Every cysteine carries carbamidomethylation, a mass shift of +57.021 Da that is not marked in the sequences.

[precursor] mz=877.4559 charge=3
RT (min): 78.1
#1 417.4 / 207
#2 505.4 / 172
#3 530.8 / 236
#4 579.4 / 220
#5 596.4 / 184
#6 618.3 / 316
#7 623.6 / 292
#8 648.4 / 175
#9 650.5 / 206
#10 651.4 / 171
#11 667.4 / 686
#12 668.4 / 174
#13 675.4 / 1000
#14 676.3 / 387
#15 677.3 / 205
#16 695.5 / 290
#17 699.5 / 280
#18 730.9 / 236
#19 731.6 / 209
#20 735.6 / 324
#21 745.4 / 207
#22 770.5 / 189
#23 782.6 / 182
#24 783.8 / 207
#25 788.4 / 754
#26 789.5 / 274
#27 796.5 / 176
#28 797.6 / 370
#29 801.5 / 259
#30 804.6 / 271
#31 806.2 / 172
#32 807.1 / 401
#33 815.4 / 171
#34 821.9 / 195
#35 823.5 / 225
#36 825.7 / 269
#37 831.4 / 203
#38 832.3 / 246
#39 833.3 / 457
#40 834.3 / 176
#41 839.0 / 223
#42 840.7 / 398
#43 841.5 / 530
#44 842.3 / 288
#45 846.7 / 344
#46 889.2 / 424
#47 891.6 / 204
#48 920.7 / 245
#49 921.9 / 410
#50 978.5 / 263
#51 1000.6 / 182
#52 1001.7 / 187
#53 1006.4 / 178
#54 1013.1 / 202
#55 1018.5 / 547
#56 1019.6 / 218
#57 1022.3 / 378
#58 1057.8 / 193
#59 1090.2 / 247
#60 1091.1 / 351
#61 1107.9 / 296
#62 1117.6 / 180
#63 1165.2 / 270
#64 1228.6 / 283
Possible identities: {"SSTQLASLIENLAGQVETGSQVIER": 0.99}
PTMs: none; Chemical formula: C110H188N32O42; Explained intensity: 28%; Bond coverage: 5 of 24; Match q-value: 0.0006; Protein match: Methyl-accepting chemotaxis transducer (PP_4888, Q88DD9); Protein positions: 442-466; Taxon: Pseudomonas putida; Measured neutral mass: 2629.346 Da; Stretches of unproven order: S1-A6, L8-Q15, E17-V22, I23-R25
Marked peaks: 417.4 y3; 675.4 b7; 676.3 b7 13C; 770.5 b8-H2O or y7-H2O; 788.4 y7 or b8; 807.1 b16^2+; 921.9 b18^2+ or y17^2+; 978.5 y18^2+; 1018.5 y9; 1019.6 y9 13C; 1022.3 y19^2+; 1057.8 y20^2+ or b21^2+; 1117.6 y10

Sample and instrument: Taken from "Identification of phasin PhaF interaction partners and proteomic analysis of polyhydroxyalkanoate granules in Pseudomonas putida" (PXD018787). Sample: Pseudomonas putida KT2440. Sample details: strain: KT2440; material: PHA granules; medium: M63 nitrogen-limited minimal medium with 15 mM sodium octanoate; time: 24 hours; extract: sucrose gradient granule isolation. The sample was digested using trypsin. Acquired on LTQ Orbitrap Velos with CID. Low-resolution MS/MS; allow 0.5 m/z on fragment masses.